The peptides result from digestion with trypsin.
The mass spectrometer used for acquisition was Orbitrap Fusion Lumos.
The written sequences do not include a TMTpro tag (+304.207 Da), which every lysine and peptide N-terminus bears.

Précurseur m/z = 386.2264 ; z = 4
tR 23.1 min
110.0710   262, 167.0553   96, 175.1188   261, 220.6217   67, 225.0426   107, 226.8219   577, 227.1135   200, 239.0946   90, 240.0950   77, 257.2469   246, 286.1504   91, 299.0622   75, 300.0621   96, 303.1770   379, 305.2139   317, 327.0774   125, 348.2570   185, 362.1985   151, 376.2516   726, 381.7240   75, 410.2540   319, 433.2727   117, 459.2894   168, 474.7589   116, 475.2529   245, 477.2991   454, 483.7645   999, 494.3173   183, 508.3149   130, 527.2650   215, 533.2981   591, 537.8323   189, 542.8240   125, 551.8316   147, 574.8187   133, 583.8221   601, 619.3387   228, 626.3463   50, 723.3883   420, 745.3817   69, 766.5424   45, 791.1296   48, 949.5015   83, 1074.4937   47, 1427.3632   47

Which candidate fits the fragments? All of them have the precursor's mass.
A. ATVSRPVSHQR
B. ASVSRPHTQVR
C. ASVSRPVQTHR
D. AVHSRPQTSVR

A fits best.

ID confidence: firm
Ions assigned: imm H at 110.07; y1 at 175.12; y3++ at 220.62; y2-NH3 at 286.15; y2 at 303.18; tag ion at 305.21; a1 at 348.26; y6++ at 362.20; b1 at 376.25; p-H2O++++ at 381.72; b5++ at 410.25; b2-H2O at 459.29; y8-H2O++ at 474.76; y8-NH3++ at 475.25; b2 at 477.30; y8++ at 483.76; b7++ at 508.31; y4 at 527.27; y9++ at 533.30; b8-H2O++ at 542.82; b8++ at 551.83; y10-H2O++ at 574.82; y10++ at 583.82; y6 at 723.39; y8-NH3 at 949.50